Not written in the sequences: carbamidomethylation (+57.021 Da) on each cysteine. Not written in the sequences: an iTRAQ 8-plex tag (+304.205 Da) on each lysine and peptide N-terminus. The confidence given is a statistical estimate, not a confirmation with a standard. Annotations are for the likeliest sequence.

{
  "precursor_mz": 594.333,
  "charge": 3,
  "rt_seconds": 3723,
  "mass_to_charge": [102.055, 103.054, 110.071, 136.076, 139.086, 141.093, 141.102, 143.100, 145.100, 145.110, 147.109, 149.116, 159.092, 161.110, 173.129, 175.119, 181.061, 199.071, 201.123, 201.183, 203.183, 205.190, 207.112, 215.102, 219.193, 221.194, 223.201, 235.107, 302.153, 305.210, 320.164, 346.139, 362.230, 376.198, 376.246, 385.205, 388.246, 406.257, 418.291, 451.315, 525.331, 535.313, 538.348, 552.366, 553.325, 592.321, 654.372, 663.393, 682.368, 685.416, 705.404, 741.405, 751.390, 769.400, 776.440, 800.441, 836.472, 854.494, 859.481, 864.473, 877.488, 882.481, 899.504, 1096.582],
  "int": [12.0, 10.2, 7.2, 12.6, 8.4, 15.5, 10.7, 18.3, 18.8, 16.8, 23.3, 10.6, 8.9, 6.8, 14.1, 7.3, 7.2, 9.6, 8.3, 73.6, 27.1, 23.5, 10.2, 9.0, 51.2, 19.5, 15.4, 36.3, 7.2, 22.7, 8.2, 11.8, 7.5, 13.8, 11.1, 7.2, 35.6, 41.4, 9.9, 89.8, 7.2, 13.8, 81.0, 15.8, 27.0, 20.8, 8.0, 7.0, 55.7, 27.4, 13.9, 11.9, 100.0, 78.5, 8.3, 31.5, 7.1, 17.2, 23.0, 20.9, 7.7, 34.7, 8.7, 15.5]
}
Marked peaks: 751.390: b4-H2O, 451.315: y1, 538.348: y2, 769.400: b4, 682.368: b3, 406.257: b1, 235.107: int. FS, 882.481: b5, 800.441: y4, 685.416: y3, 553.325: b2, 305.210: tag ion, 864.473: b5-H2O, 854.494: a5, 1096.582: b7, 173.129: int. SL-CO, 535.313: b2-H2O, 102.055: Imm-E, 741.405: a4, 207.112: int. FS-CO, 215.102: int. VD, 899.504: y5, 201.123: int. SL, 654.372: a3, 525.331: a2
Sequences that fit: {"TFESLVDFSK": 0.99}
Modifications: only the fixed ones; Elemental formula: C68[13C]14H129N17[15N]2O24; Calculated monoisotopic mass: 1779.9868 Da; Explained intensity: 56%; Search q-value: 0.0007; Protein: Hydroxyacyl-coenzyme A dehydrogenase, mitochondrial (HADH, Q16836); Measured neutral mass: 1779.977 Da; Order taken from the database: none

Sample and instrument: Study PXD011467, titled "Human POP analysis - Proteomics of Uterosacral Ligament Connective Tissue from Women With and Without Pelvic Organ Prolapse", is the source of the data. The sample originates from Homo sapiens. Recorded for this sample: material: uterosacral ligament connective tissue. Enzyme: trypsin. Which instrument? Q Exactive.